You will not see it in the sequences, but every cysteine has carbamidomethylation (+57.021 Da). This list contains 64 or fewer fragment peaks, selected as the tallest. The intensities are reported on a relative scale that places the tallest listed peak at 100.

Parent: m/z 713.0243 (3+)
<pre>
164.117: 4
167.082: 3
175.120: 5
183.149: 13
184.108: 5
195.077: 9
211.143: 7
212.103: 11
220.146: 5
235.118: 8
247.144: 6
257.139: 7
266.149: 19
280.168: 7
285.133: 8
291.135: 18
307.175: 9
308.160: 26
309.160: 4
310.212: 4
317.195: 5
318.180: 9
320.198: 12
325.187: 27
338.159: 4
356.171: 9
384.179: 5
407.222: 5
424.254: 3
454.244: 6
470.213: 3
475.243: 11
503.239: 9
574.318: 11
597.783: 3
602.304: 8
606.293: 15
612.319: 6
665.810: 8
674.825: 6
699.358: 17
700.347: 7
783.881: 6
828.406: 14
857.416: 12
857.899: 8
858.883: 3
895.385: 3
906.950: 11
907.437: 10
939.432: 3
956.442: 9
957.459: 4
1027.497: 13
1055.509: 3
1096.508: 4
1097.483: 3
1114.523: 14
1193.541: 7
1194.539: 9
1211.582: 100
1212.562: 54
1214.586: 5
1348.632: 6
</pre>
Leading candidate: NPIVFAFHPSAQESSAHAAR 99%
Modifications: none
Elemental formula: C95H141N29O28
Theoretical neutral mass: 2136.0501 Da
Error: +0.5 ppm
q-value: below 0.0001
Source protein: Aldehyde-alcohol dehydrogenase (adhE, A0A0H2ZM56)
Organism: Streptococcus pneumoniae
Stretches of unproven order: N1-P2, A6-F7, S15-A16
Peak labels: 175.120 (y1+) | 183.149 (int(PI-CO)) | 184.108 (a2+) | 195.077 (b2-NH3+) | 211.143 (int(PI)) | 212.103 (b2+) | 235.118 (int(HP)) | 247.144 (int(VF)) | 307.175 (b3-H2O+) | 308.160 (b3-NH3+) | 310.212 (int(PIV)) | 317.195 (y3+) | 318.180 (int(VFA)) | 325.187 (b3+) | 356.171 (int(AFH)) | 407.222 (b4-NH3+) | 424.254 (b4+) | 454.244 (y4+) | 470.213 (y9-NH3++) | 503.239 (int(FAFH)) | 597.783 (y12-NH3++) | 606.293 (y12++) | 612.319 (y6+) | 665.810 (y13-H2O++) | 674.825 (y13++) | 699.358 (y7+) | 783.881 (y15++) | 828.406 (y8+) | 857.416 (y16++) | 906.950 (y17++) | 939.432 (y9-NH3+) | 956.442 (y9+) | 1027.497 (y10+) | 1096.508 (y11-H2O+) | 1097.483 (y11-NH3+) | 1114.523 (y11+) | 1194.539 (y12-NH3+) | 1211.582 (y12+) | 1348.632 (y13+)

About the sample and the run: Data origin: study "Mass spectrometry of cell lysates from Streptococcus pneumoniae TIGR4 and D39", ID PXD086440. Species in the dataset: Streptococcus pneumoniae TIGR4 and Streptococcus pneumoniae D39. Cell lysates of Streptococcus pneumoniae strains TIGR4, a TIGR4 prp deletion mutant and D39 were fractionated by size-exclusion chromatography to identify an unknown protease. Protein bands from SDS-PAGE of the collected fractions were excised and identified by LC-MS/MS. The digest was prepared with trypsin. The measurements were made on Q Exactive HF.